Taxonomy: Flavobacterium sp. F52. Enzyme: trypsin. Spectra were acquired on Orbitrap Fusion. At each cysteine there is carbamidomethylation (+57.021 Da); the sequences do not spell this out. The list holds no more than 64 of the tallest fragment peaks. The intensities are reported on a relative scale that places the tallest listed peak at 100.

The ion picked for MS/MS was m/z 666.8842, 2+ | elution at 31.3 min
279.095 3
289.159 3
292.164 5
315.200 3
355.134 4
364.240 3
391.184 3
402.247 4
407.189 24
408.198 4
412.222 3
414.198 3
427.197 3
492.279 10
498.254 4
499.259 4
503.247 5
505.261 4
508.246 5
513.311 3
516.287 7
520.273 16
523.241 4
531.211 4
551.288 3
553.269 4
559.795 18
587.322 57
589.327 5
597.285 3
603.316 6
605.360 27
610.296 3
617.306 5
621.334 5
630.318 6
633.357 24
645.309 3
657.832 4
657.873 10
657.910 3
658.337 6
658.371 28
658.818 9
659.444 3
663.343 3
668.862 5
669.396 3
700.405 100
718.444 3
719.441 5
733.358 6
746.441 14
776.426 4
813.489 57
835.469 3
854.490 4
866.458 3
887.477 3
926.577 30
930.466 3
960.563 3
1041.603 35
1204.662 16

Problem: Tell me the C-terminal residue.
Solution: Arginine [R].

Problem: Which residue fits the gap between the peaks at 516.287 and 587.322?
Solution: Taking the difference yields 71.035, in agreement with alanine (A), residue mass 71.037.

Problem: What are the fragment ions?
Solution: [(289.159, "y2"), (402.247, "y3"), (516.287, "y4"), (587.322, "y5"), (700.405, "y6"), (813.489, "y7"), (926.577, "y8"), (1041.603, "y9"), (1204.662, "y10"), (292.164, "b2"), (407.189, "b3"), (520.273, "b4"), (633.357, "b5"), (746.441, "b6"), (499.259, "y4-NH3"), (503.247, "b4-NH3"), (492.279, "a4"), (605.360, "a5"), (718.444, "a6"), (657.873, "prec-H2O^2"), (658.371, "prec-NH3^2"), (279.095, "int(YD)"), (505.261, "int(YDLI)")]

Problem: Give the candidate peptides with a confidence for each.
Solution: KYDLIIANINR 0.99

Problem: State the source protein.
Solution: Ribosomal protein L11 methyltransferase (prmA, A0AA94JN91, Flavobacterium columnare), residues 207 to 217 (not unique: other genes encoding it, 1).

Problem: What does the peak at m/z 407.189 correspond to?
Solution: m/z 407.189: b3, the first 3 residues (KYD), charge 1+.

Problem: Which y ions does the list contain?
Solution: y2, y3, y4, y5, y6, y7, y8, y9 and y10.

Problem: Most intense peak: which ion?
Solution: That peak, m/z 700.405, is y6: the last 6 residues (IANINR), charge 1+.